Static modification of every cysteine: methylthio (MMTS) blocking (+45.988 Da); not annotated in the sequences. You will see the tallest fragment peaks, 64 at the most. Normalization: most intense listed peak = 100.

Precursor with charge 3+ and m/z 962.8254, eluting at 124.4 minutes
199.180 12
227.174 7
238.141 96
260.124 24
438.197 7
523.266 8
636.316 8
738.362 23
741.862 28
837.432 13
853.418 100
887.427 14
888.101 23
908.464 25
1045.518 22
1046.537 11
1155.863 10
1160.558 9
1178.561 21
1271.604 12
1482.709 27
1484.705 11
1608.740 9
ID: IIPPYGIDAYTSIPNPEHAVANGPSHR (high)
Mods: none | Elemental formula: C130H196N36O39 | Theoretical neutral mass: 2885.4460 Da | Bonds covered: 7 of 26 | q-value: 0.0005 | Species: Saccharomyces cerevisiae | Neutral mass: 2885.454 Da | Order not shown by the fragments: P3-I13, P14-N15, P16-E17, A21-R27
Fragment ions: 199.180 a2, 227.174 b2, 438.197 int. PNPE, 523.266 y10^2+, 636.316 y12^2+, 738.362 y7, 741.862 y14^2+, 837.432 y8, 887.427 y25^3+, 908.464 y9, 1045.518 y10, 1271.604 y12, 1482.709 y14

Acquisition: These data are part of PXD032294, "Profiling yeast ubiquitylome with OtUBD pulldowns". Species sampled: Saccharomyces cerevisiae. The protein sample was treated with trypsin for digestion. Acquired on Q Exactive.